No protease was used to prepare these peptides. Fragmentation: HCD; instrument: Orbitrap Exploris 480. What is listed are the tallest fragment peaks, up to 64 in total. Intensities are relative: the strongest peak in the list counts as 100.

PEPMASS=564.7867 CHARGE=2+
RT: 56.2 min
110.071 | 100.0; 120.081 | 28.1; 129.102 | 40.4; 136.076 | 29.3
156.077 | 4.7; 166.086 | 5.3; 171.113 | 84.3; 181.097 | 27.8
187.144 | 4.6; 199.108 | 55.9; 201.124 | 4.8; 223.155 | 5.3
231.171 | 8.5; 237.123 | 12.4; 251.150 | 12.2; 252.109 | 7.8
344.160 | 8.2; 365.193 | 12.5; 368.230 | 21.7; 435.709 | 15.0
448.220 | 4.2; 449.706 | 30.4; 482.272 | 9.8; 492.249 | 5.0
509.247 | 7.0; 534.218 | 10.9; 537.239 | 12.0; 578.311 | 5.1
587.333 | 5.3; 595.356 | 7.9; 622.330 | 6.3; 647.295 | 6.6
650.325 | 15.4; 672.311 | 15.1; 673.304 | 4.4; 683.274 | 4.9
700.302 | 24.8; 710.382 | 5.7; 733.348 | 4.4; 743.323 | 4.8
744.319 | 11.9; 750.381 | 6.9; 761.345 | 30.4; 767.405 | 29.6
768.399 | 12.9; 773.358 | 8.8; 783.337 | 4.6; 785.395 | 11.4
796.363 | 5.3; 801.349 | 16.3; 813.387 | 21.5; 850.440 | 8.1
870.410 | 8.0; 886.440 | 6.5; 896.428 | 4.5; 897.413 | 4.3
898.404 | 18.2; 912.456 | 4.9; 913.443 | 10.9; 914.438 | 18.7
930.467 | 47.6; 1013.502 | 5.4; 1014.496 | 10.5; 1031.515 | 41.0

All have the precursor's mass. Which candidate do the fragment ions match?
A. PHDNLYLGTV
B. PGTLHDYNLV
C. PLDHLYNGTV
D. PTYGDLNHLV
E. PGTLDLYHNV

The answer is D. Matched b and y ions by option: 1 for A, 4 for B, 1 for C, 13 for D and 1 for E.

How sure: 99%
Peak annotations: 110.071 (imm H); 136.076 (imm Y); 171.113 (a2); 181.097 (b2-H2O); 199.108 (b2); 223.155 (internal HL-CO); 231.171 (y2); 251.150 (internal HL); 252.109 (internal NH); 344.160 (b3-H2O); 365.193 (internal LNH); 368.230 (y3); 449.706 (b8 2+); 482.272 (y4); 534.218 (b5); 595.356 (y5); 710.382 (y6); 733.348 (a7); 744.319 (b7-NH3); 750.381 (y7-NH3); 761.345 (b7); 767.405 (y7); 870.410 (a8); 898.404 (b8); 912.456 (y8-H2O); 913.443 (y8-NH3); 930.467 (y8); 1013.502 (y9-H2O); 1014.496 (y9-NH3); 1031.515 (y9)